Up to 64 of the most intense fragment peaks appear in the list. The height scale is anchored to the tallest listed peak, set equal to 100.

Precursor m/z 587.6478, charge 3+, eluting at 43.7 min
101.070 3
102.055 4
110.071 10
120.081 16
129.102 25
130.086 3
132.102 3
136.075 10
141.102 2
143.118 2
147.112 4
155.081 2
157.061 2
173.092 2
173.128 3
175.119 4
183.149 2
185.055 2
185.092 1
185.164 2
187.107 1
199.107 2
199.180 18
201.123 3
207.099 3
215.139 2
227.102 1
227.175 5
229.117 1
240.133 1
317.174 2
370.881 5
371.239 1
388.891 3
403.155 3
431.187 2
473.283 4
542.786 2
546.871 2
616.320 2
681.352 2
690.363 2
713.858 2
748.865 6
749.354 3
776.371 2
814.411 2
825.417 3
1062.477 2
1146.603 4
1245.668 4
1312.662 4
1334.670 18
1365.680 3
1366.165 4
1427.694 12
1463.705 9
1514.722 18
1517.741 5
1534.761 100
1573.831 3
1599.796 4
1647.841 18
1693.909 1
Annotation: none
What it could be: no reliable match
Measured neutral mass: 1759.922 Da

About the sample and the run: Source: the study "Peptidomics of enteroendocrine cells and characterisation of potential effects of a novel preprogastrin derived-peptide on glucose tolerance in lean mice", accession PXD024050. Material from Mus musculus was analysed. The digesting enzyme was trypsin. The instrument used was Q Exactive.